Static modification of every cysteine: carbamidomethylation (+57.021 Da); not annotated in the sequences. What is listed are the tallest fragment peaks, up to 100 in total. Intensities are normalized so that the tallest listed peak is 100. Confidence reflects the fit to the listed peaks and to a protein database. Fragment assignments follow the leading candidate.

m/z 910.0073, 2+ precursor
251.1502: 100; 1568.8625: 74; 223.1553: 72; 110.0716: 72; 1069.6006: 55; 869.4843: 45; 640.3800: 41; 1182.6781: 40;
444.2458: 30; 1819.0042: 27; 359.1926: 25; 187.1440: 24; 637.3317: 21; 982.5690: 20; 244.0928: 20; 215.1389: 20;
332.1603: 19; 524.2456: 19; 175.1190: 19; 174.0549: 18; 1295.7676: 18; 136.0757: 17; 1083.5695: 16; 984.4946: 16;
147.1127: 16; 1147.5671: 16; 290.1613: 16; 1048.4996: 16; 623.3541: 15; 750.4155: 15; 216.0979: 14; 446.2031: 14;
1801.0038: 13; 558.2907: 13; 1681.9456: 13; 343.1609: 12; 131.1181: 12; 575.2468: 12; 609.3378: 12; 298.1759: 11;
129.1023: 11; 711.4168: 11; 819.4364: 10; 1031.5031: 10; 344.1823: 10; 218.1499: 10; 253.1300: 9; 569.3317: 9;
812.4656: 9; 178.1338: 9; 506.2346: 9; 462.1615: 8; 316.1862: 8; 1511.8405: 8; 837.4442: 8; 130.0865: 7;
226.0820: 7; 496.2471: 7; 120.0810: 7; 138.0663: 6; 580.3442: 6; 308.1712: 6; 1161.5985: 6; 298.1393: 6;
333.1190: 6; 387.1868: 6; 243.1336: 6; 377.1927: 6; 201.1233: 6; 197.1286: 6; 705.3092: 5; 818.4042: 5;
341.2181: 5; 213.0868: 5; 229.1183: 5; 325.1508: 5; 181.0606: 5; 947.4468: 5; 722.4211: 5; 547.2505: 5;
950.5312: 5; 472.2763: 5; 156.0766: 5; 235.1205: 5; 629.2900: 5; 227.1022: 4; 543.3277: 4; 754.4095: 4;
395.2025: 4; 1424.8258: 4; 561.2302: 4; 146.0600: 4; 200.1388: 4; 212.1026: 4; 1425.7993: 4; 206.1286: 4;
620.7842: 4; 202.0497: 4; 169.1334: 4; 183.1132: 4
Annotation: y1+ +R = 175.1190 | y5+ = 543.3277 | y6+ +P = 640.3800 | y7+ +A = 711.4168 | y8+ +T = 812.4656 | y9+ +G = 869.4843 | y10+ +L = 982.5690 | y11+ +S = 1069.6006 | y12+ +L = 1182.6781 | y13+ +L = 1295.7676 | y14+ +E = 1424.8258 | y15+ +S = 1511.8405 | y16+ +G = 1568.8625 | y17+ +L = 1681.9456 | b2+ +HL = 251.1502 | b3+ +G = 308.1712 | b4+ +S = 395.2025 | b5+ +E = 524.2456 | b6+ +L = 637.3317 | b7+ +L = 750.4155 | b8+ +S = 837.4442 | b9+ +L = 950.5312 | y6-NH3+ = 623.3541 | b3-H2O+ = 290.1613 | b4-H2O+ = 377.1927 | b5-H2O+ = 506.2346 | b8-H2O+ = 819.4364 | a2+ = 223.1553 | a6+ = 609.3378 | a7+ = 722.4211 | parent+ = 1819.0042 | int. LS-H2O = 183.1132 | int. LS = 201.1233 | int. EL-CO = 215.1389 | int. EL = 243.1336 | int. SLGT = 359.1926 | int. LGSE = 387.1868 | immonium H = 110.0716
Top candidate: HLGSELLSLGTAPPASLR
Match confidence: 0.99
Runners-up: none found
Monoisotopic mass: 1817.9999 Da; Mass error: +0.1 ppm; Explained intensity: 60%; Backbone bonds with an ion: 14 of 17; Measured neutral mass: 1818.000 Da; Order not fixed by the main ion series: P14-L17

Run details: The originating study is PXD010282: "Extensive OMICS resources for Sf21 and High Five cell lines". The study covers Spodoptera frugiperda and Trichoplusia ni. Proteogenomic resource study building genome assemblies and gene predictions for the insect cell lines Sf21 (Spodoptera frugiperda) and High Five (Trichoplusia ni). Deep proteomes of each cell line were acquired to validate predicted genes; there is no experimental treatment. Digestion: trypsin. Fragment m/z values are singly charged equivalents where a charge could be assigned, and as recorded otherwise.